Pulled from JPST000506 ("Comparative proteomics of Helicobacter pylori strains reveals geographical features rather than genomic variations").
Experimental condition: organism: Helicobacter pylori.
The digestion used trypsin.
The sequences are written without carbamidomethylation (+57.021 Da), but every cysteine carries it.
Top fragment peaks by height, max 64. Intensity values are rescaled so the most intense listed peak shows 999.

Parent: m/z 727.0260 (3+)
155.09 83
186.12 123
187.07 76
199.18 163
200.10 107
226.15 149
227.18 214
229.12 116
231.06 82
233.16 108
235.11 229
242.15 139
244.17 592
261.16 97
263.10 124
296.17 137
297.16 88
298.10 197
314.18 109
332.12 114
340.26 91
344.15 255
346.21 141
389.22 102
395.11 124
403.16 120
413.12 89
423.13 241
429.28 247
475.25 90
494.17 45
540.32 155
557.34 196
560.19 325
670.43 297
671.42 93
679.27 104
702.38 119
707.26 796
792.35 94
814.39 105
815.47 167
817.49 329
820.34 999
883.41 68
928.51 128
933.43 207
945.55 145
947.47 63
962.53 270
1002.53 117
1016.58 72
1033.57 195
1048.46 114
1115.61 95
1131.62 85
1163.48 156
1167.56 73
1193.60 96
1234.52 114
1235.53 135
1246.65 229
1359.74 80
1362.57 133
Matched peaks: y2 +PK = 244.17, y4 +GK = 429.28, y5 +Q = 557.34, y6 +L = 670.43, y7 +F = 817.49, y8 +Q = 945.55, y9 +A = 1016.58, y10 +D = 1131.62, y11 +D = 1246.65, y12 +L = 1359.74, b2 +HC = 298.10, b3 +D = 413.12, b4 +F = 560.19, b5 +F = 707.26, b6 +L = 820.34, b7 +L = 933.43, b8 +D = 1048.46, b9 +D = 1163.48, b10 +A = 1234.52, b11 +Q = 1362.57, y2-H2O = 226.15, y5-NH3 = 540.32, y8-NH3 = 928.51, b3-H2O = 395.11, a5 = 679.27, a6 = 792.35, internal GK = 186.12, internal DA = 187.07, internal LL-CO = 199.18, internal AQ = 200.10, internal LL = 227.18, internal LD = 229.12, internal DD = 231.06, internal FL-CO = 233.16, internal DF-CO = 235.11, internal LQ = 242.15, internal FL = 261.16, internal DF = 263.10, internal QGK = 314.18, internal LDD = 344.15, internal QFL = 389.22, internal CDF = 423.13, y6 M+1 = 671.42, b10 M+1 = 1235.53
Candidate: HCDFFLLDDAQFLQGKPK
Assignment confidence: confident
Modified residues: only the fixed ones
Monoisotopic mass: 2178.0568 Da
Mass error: -0.3 ppm
Explained intensity: 79%
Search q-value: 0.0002
Measured neutral mass: 2178.056 Da